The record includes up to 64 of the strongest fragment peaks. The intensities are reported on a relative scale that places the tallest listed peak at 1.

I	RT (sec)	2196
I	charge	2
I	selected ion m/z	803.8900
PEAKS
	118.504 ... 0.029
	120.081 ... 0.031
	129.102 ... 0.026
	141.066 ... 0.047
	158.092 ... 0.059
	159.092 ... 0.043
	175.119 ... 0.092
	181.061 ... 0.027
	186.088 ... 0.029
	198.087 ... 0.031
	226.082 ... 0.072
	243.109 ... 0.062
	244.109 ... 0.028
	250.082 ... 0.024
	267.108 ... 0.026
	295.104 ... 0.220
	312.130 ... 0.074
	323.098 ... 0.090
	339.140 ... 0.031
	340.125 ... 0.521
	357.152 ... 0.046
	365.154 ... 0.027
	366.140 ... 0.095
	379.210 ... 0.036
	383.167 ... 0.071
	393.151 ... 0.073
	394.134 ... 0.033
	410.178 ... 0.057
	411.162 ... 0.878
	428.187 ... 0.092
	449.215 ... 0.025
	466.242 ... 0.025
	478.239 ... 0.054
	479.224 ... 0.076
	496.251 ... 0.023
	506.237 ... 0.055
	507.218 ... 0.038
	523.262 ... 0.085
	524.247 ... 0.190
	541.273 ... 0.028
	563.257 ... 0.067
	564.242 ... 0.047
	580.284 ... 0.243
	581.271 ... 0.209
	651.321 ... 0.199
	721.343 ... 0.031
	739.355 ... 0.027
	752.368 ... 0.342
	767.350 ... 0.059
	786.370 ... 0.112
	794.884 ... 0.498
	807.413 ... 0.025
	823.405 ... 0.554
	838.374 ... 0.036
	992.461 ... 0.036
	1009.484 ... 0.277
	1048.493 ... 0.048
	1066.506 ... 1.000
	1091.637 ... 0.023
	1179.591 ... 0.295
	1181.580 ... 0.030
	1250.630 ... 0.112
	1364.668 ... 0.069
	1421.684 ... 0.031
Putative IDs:
- (+57.02)-QGNALGWATAGGSGFR: unlikely
Ions assigned: 175.119 y1; 379.210 y3; 466.242 y4; 523.262 y5; 580.284 y6; 651.321 y7; 752.368 y8; 823.405 y9; 1009.484 y10; 1066.506 y11; 1179.591 y12; 1250.630 y13; 1364.668 y14; 1421.684 y15; 186.088 b1; 243.109 b2; 357.152 b3; 428.187 b4; 541.273 b5; 449.215 y4-NH3; 506.237 y5-NH3; 563.257 y6-NH3; 992.461 y10-NH3; 1048.493 y11-H2O; 226.082 b2-NH3; 339.140 b3-H2O; 340.125 b3-NH3; 410.178 b4-H2O; 411.162 b4-NH3; 524.247 b5-NH3; 581.271 b6-NH3; 767.350 b7-NH3; 158.092 a1; 794.884 prec-H2O²⁺; 244.109 int(GW); 120.081 Imm-F; 159.092 Imm-W

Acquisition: Sample conditions: method: data-dependent acquisition. The protein sample was treated with trypsin for digestion. How were the ions fragmented? By HCD.